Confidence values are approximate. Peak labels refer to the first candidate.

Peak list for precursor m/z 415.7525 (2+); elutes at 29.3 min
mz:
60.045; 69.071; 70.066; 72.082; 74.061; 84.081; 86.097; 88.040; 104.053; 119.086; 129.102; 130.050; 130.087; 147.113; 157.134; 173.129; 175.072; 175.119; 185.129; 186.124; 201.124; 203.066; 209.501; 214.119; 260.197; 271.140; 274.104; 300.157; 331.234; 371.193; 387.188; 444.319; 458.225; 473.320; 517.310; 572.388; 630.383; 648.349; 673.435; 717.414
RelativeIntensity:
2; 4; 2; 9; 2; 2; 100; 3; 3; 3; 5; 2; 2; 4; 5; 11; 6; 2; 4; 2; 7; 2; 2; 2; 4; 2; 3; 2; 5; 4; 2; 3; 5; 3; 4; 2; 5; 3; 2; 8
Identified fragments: 147.113 y1, 260.197 y2, 331.234 y3, 444.319 y4, 630.383 y6, 717.414 y7, 201.124 b2, 387.188 b4, 129.102 y1-H2O, 130.087 y1-NH3, 173.129 a2, 157.134 internal IA-CO, 185.129 internal IA, 274.104 internal SGE, 300.157 internal GEI, 371.193 internal GEIA, 60.045 imm. S, 84.081 imm. K-NH3, 86.097 imm. L/I
Leading candidate: ISGEIALK [very strong]
Modifications: none
Formula: C37H67N9O12
Precursor error: -0.6 ppm
Share of listed intensity explained: 73%
Source protein: Bifunctional chorismate mutase/prephenate dehydratase (pheA, Q0KDI2)
Protein's organism: Cupriavidus necator
Stretches of unproven order: G3-E4

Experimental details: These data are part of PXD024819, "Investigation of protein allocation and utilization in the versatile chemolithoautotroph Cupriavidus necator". The origin of the sample is Cupriavidus necator H16. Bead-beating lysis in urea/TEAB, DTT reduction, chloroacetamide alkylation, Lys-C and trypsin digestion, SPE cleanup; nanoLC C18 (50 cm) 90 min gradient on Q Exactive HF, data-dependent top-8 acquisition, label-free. Conditions of this sample: strain: H16 (DSM 428); genome: GCA_000009285.2; material: whole cells; setting: chemostat steady state; medium: minimal medium, ammonium limitation (fructose carbon source); dilution rate: 0.20 per hour. Cleavage enzyme: trypsin. MS instrument: Q Exactive HF | fragmentation: HCD.